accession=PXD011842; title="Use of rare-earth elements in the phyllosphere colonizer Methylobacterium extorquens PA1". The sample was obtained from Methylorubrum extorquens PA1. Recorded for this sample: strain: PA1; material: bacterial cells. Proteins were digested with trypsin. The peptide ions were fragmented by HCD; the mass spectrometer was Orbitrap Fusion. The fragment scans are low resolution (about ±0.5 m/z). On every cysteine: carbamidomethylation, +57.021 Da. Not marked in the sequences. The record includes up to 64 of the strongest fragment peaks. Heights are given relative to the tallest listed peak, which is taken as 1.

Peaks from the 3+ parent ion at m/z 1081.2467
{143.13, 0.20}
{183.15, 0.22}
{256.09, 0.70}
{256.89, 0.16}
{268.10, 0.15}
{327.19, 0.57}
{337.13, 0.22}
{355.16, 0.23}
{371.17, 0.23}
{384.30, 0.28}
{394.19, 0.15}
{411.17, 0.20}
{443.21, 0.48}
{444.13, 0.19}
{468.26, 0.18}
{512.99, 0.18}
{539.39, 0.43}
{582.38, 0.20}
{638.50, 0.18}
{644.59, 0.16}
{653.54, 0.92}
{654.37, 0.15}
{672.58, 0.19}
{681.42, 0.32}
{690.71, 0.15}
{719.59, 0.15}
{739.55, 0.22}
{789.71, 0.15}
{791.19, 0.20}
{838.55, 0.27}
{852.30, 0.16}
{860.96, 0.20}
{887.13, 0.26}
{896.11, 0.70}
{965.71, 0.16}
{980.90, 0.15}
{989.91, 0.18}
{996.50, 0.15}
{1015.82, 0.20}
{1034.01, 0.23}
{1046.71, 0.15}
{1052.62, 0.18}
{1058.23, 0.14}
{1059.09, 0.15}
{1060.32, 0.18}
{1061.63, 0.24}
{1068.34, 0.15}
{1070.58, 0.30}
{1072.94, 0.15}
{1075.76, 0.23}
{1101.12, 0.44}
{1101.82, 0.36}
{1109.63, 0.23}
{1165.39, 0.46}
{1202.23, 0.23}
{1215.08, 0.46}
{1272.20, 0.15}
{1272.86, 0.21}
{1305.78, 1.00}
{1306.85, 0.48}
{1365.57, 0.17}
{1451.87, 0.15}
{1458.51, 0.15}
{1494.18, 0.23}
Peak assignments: b1 at 143.13, b2 at 256.09, b3 at 327.19, b4 at 384.30, b6-H2O at 582.38, y12^2 at 653.54, b7-H2O at 681.42, y6 at 739.55, y15^2 at 791.19, y7 at 838.55, y17-H2O^2 at 887.13, y17^2 at 896.11, y30^3 at 996.50, y31^3 at 1034.01, y9 at 1052.62, b22-H2O^2 at 1058.23, y22^2 at 1101.12, y10 at 1109.63, y23^2 at 1165.39, y24^2 at 1215.08, y25^2 at 1272.20, y12 at 1305.78, y12 M+1 at 1306.85, y27^2 at 1365.57, b15 at 1451.87, y29^2 at 1458.51, y30^2 at 1494.18
Possible peptides:
#1 (carb)-VIAGESVDVKPGNAAPIGSMPVGTIVHNVELK, 0.85
Modifications: carbamylation on the N-terminus
Theoretical neutral mass: 3240.7176 Da
Mass error: +0.2 ppm
Backbone bonds with an ion: 16 of 31
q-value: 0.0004
Source protein: Large ribosomal subunit protein uL2 (rplB, A9W4Q4)
Protein positions: 117-148
Observed mass: 3240.718 Da